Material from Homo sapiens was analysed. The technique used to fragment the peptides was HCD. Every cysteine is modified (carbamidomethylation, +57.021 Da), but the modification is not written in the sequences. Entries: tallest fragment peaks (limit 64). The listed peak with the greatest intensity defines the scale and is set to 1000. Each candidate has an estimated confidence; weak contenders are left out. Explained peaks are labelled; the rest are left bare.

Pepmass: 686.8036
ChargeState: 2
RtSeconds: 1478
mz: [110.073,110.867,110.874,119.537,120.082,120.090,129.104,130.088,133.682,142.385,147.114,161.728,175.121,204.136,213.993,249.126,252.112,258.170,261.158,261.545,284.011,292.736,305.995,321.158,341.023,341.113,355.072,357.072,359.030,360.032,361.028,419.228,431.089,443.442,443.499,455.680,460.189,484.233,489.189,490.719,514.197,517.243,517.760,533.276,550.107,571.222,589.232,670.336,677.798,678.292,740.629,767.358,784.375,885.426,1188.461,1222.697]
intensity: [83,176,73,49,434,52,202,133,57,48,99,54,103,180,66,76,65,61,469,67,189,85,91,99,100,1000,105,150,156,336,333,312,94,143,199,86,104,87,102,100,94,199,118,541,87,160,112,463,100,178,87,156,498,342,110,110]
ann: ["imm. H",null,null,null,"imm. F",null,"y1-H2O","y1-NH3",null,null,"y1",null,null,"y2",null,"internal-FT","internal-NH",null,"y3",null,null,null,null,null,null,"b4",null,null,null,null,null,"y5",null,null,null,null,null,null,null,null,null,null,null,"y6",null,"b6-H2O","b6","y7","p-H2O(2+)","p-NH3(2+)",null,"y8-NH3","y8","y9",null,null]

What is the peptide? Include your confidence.
1. [-17.0265]-QGGDFTNHNGTGGK (prob. 99%)

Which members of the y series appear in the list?
y1, y2, y3, y5, y6, y7, y8 and y9.

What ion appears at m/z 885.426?
The peak at m/z 885.426 is assigned to y9, which represents the last 9 residues (TNHNGTGGK), charge 1+.

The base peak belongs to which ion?
m/z 341.113 represents b4, namely the first 4 residues (QGGD), charge 1+.